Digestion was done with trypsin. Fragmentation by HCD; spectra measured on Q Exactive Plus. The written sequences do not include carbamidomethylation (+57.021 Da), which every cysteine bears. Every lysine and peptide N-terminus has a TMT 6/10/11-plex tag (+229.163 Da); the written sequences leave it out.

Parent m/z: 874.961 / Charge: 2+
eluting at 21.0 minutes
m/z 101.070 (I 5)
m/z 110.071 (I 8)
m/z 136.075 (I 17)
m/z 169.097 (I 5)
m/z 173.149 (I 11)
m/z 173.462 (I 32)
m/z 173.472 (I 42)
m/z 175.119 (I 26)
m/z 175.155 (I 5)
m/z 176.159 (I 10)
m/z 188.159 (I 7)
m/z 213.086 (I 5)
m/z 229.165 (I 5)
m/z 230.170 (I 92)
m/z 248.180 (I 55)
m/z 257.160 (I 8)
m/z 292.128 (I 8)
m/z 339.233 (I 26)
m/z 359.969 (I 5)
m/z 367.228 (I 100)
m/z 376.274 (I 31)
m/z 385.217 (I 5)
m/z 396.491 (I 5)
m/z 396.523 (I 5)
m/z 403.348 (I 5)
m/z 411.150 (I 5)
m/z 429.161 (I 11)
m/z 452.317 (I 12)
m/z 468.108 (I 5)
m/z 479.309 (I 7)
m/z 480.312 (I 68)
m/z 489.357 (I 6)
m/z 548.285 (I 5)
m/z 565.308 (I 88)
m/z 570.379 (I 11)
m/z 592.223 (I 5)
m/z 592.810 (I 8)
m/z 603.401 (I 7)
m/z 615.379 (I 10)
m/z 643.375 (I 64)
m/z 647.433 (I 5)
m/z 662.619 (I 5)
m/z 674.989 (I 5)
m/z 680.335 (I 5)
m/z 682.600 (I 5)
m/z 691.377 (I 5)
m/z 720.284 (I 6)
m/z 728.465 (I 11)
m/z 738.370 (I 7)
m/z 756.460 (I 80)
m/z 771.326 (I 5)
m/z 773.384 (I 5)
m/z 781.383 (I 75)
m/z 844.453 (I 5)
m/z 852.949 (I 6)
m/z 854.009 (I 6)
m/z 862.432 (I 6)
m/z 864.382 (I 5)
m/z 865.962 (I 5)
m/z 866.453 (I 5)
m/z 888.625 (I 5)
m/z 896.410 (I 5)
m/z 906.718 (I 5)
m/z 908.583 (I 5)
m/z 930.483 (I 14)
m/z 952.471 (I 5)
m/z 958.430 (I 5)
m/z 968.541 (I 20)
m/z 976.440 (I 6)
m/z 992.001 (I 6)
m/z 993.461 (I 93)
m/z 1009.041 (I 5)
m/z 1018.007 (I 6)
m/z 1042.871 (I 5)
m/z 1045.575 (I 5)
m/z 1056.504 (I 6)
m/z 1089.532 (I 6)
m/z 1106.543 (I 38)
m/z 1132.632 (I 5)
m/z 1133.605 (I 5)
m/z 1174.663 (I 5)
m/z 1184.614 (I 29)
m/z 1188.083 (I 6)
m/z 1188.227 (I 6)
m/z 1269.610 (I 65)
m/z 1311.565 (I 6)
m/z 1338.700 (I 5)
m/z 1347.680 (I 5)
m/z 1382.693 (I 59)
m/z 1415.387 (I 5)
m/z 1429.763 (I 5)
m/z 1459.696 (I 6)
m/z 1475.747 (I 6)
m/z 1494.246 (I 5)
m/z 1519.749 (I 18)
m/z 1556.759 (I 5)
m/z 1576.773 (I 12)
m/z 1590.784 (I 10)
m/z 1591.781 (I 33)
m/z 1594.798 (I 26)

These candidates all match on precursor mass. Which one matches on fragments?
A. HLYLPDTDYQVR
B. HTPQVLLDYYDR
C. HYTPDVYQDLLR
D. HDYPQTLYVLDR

A
Matching b and y ions: 19 for A, 5 for B, 3 for C and 3 for D.

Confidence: confident
Peak labels: 367.228 -> b1, 993.461 -> y8, 230.170 -> tag ion, 565.308 -> y4, 756.460 -> b4, 781.383 -> y6, 480.312 -> b2, 1269.610 -> y10, 643.375 -> b3, 1382.693 -> y11, 1106.543 -> y9, 1184.614 -> b8, 175.119 -> y1, 339.233 -> a1, 968.541 -> b6, 136.075 -> imm(Y), 452.317 -> a2, 728.465 -> a4, 429.161 -> internal PDTD, 615.379 -> a3, 292.128 -> internal YQ, 110.071 -> imm(H), 257.160 -> y2-NH3, 592.810 -> b8^2, 738.370 -> b10^2, 720.284 -> internal PDTDYQ, 976.440 -> y8-NH3, 1475.747 -> b10, 1347.680 -> b9, 680.335 -> y5, 101.070 -> imm(Q), 213.086 -> internal PD, 592.223 -> internal PDTDY, 548.285 -> y4-NH3, 865.962 -> precursor-H2O^2, 896.410 -> y7, 866.453 -> precursor-NH3^2, 385.217 -> y3-NH3